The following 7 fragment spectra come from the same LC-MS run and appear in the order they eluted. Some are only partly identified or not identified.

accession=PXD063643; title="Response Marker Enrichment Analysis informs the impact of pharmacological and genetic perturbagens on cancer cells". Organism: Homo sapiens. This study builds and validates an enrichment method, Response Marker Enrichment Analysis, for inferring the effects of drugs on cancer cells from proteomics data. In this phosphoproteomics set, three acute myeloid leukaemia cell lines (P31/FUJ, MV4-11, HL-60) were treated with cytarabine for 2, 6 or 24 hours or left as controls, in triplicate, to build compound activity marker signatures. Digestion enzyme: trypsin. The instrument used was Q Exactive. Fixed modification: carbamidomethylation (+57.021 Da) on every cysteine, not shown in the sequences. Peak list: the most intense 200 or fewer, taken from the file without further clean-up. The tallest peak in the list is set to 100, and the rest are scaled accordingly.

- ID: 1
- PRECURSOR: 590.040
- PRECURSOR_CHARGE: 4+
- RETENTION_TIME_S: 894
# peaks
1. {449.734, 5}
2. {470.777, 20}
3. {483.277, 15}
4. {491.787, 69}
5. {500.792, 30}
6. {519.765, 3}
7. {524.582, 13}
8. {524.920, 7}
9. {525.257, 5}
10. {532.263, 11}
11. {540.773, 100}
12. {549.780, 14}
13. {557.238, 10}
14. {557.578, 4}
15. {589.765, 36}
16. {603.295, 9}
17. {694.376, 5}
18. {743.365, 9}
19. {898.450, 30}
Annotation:
ion	m/z
y5	603.295
y8 +PPT	898.450
y8 2+	449.734
Sequence: TKPTQAAGPSS[+79.9663]PQKPPTPEETK - long shot / TKPTQAAGPS[+79.9663]SPQKPPTPEETK - long shot / TKPT[+79.9663]QAAGPSSPQKPPTPEETK - long shot
Too few site-determining ions to place the modification firmly.

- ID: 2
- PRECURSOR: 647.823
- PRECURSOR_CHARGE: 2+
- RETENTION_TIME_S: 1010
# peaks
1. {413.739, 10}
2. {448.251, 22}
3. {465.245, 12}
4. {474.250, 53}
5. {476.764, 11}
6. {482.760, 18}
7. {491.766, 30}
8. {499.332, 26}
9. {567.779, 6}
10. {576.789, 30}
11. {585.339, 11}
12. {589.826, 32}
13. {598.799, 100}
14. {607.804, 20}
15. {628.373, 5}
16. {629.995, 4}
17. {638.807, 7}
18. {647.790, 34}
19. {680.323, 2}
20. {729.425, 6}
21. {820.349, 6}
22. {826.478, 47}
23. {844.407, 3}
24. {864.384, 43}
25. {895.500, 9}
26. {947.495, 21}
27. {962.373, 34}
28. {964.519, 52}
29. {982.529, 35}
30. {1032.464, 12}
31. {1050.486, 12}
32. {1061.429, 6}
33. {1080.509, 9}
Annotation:
ion	m/z
y4	499.332
y5 +E	628.373
y6 +T	729.425
y7 +P	826.478
y7 2+	413.739
y9 +SS[+79.9663]	1080.509
y8-H3PO4	895.500
y8-H3PO4 2+	448.251
y9-H3PO4	982.529
y9-H3PO4 2+	491.766
precursor-H2O 2+	638.807
Sequence: TLSS[+79.9663]PTEPVKR - near certain

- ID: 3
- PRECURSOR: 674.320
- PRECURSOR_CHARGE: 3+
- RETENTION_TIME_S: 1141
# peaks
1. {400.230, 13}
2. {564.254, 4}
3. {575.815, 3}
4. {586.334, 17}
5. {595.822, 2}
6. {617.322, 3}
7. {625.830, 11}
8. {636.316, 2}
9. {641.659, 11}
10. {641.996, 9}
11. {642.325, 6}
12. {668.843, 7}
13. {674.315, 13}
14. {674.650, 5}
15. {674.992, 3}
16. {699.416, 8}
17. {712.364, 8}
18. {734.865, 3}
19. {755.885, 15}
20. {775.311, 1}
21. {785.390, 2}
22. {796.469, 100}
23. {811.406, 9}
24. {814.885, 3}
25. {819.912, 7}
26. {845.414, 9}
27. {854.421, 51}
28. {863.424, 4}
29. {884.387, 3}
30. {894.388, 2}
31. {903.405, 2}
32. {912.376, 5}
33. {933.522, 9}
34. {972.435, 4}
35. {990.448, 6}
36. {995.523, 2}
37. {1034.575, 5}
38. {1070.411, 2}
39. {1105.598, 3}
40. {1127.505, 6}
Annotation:
ion	m/z
y4	400.230
y6 +SV	586.334
y7 +I	699.416
y8 +P	796.469
y9 +H	933.522
y10 +T	1034.575
y11 +A	1105.598
y14 2+ +GSS	668.843
y15 2+ +S	712.364
y16 2+ +S	755.885
y17 2+ +Q	819.912
y18 2+ +S[+79.9663]	903.405
y17-NH3 2+	811.406
y18-H3PO4 2+	854.421
b11-H3PO4	990.448
b11-H2O	1070.411
b12-H3PO4	1127.505
b12-H3PO4 2+	564.254
precursor-H3PO4 3+	641.659
precursor 3+	674.315
precursor-H3PO4 3+ M+1	641.996
precursor-H3PO4 3+ M+2	642.325
precursor 3+ M+1	674.650
Sequence: SKS[+79.9663]QSSGSSATHPISVPGAR - toss-up / S[+79.9663]KSQSSGSSATHPISVPGAR - toss-up
Too few site-determining ions to place the modification firmly.

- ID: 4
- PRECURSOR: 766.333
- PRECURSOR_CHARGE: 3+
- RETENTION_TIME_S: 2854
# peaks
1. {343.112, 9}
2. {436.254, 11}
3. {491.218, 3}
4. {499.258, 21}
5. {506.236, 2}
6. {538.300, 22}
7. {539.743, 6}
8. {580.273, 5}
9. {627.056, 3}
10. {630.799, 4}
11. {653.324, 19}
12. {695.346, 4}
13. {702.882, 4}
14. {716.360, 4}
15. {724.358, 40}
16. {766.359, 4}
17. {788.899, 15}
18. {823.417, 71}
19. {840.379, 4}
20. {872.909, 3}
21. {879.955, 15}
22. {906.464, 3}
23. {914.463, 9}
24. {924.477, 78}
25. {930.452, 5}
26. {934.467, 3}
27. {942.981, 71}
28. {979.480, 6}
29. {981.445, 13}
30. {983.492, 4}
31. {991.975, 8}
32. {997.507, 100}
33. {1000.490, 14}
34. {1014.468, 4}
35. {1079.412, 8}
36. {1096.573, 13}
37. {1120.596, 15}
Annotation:
ion	m/z
y4	538.300
y5 +D	653.324
y6 +A	724.358
y7 +V	823.417
y8 +T	924.477
y10 +PV	1120.596
y12 2+ +RQ	702.882
y14 2+ +GD	788.899
y8-H2O	906.464
y16-H3PO4 2+	879.955
y18-H3PO4 2+	991.975
b10-H3PO4	1079.412
Sequence: TDGS[+79.9663]IS[+79.9663]GDRQPVTVADYISR - likely / T[+79.9663]DGSIS[+79.9663]GDRQPVTVADYISR - long shot
Too few site-determining ions to place the modification firmly.

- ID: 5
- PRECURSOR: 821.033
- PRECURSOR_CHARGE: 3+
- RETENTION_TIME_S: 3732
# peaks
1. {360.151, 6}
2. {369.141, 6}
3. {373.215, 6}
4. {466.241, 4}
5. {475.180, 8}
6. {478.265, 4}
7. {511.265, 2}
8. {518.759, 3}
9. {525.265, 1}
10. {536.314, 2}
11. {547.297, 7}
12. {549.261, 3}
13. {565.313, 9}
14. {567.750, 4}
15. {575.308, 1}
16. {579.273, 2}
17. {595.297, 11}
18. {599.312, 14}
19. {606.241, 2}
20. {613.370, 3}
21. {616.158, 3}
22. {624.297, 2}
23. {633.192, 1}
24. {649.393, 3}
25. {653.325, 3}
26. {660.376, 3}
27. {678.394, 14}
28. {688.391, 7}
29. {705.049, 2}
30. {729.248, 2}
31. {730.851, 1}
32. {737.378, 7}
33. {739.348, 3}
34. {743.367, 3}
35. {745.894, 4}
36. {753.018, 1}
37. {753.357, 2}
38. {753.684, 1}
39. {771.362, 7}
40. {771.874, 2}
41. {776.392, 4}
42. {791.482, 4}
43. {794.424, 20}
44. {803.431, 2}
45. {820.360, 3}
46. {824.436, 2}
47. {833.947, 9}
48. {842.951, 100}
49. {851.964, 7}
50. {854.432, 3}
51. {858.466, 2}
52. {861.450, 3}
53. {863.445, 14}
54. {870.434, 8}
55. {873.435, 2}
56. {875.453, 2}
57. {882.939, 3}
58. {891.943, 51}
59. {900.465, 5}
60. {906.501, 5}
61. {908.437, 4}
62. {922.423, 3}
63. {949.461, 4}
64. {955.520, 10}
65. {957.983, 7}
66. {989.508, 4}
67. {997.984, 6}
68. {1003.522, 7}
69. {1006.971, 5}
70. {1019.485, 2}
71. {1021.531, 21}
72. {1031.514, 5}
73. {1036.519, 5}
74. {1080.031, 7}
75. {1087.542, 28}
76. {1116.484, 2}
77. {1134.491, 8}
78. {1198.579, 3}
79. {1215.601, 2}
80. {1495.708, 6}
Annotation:
ion	m/z
y4	549.261
y6 +NI	776.392
y7 +V	875.453
y9 +PD	1087.542
y10 +Q	1215.601
y15 2+	870.434
y17 2+ +SA	949.461
y18 2+ +P	997.984
y10-NH3	1198.579
b4-H3PO4	369.141
b6-H2O	633.192
Sequence: [-17.0265]-QSST[+79.9663]PSAPELGQQPDVNISEWK - toss-up / [-17.0265]-QSS[+79.9663]TPSAPELGQQPDVNISEWK - long shot / [-17.0265]-QS[+79.9663]STPSAPELGQQPDVNISEWK - long shot
Too few site-determining ions to place the modification firmly.

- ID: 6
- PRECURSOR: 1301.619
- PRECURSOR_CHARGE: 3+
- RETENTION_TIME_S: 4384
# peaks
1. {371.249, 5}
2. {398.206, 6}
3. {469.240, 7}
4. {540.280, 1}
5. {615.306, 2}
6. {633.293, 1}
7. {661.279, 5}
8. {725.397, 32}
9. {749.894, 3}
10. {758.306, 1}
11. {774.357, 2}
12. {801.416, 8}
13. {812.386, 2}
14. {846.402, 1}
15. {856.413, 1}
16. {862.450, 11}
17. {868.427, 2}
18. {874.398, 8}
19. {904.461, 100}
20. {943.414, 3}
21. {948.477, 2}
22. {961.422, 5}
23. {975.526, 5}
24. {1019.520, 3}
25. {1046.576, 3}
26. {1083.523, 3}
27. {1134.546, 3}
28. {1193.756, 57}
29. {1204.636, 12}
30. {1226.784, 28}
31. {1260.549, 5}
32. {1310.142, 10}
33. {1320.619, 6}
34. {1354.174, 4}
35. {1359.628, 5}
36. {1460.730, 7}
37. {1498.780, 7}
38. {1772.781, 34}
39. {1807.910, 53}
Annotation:
ion	m/z
y7	725.397
y8 +H	862.450
y9 +L	975.526
y10 +A	1046.576
y12 +SA	1204.636
y14 +FF	1498.780
y14 2+	749.894
y17 +PPD	1807.910
y17 2+	904.461
y26-H2O 2+	1310.142
Sequence: LLPNGDYLNVS[+79.9663]PSDAVTTGTPPDFFSAALHPGGEPLR - long shot / LLPNGDYLNVSPS[+79.9663]DAVTTGTPPDFFSAALHPGGEPLR - long shot / LLPNGDYLNVSPSDAVTTGT[+79.9663]PPDFFSAALHPGGEPLR - long shot / LLPNGDYLNVSPSDAVT[+79.9663]TGTPPDFFSAALHPGGEPLR - long shot
Too few site-determining ions to place the modification firmly.

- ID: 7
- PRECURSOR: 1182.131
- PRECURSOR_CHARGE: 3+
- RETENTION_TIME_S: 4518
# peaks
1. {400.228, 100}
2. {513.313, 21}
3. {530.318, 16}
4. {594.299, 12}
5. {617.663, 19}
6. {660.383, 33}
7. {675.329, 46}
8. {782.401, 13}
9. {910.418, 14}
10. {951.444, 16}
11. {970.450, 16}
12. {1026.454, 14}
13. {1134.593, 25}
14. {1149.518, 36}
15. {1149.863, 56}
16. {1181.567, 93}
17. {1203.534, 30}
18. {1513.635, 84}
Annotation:
ion	m/z
y3 +QPR	400.228
y4 +I	513.313
y5 +F	660.383
y10-H3PO4	1203.534
Sequence: T[+79.9663]FAPLPEFEQEEDDGEVTEDS[+79.9663]DEDFIQPR - long shot / TFAPLPEFEQEEDDGEVT[+79.9663]EDS[+79.9663]DEDFIQPR - long shot
Too few site-determining ions to place the modification firmly.